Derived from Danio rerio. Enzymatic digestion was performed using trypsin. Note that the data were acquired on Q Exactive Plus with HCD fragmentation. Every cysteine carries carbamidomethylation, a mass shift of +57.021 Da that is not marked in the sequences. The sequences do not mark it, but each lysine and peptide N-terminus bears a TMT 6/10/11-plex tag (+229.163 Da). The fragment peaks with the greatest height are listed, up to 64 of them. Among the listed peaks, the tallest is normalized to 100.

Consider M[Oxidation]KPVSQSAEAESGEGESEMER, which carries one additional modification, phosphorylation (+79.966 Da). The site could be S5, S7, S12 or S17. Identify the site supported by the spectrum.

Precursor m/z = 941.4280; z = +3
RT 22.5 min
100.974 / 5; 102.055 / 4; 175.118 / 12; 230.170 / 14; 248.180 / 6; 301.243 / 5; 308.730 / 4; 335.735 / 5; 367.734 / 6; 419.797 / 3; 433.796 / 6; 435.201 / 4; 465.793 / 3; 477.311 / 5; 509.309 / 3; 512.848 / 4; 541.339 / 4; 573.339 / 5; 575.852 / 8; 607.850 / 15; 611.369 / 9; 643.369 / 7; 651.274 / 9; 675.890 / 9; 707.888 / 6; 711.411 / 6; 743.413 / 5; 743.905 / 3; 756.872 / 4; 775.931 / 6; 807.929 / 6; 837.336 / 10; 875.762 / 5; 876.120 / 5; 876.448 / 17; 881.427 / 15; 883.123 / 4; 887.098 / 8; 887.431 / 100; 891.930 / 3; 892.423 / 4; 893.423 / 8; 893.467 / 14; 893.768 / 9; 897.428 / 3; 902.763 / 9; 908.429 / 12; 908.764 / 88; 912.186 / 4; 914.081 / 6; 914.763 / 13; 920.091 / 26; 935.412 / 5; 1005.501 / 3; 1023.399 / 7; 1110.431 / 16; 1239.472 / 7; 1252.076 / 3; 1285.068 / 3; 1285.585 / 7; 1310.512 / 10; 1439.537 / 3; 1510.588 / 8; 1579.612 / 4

The assignment to S7 agrees with b5++ at 509.309 and b6++ at 573.339, while the assignment to S5 does not. The modification must be on S7, not on S12, to fit y10+ at 1110.431, y12+ at 1310.512 and y14+ at 1510.588. The signal assigned to y7+ at 837.336, y10+ at 1110.431 and y12+ at 1310.512 is compatible with S7 and not with S17. The modified residue is S7: M[Oxidation]KPVSQS[Phospho]AEAESGEGESEMER.

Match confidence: 99%
Explained peaks:
imm. E: 102.055
y1+: 175.118
whole tag: 230.170
b2++: 367.734
y3+: 435.201
b4++: 465.793
b5++: 509.309
b6++: 573.339
b7-H3PO4++: 607.850
b8-H3PO4++: 643.369
y5+: 651.274
b9-H3PO4++: 707.888
b10-H3PO4++: 743.413
b9++: 756.872
b11-H3PO4++: 807.929
y7+: 837.336
p-H3PO4+++: 908.764
p-CH4SO+++: 920.091
p-H2O+++: 935.412
y9+: 1023.399
y10+: 1110.431
y11+: 1239.472
y12+: 1310.512
y14+: 1510.588
y15-H3PO4+: 1579.612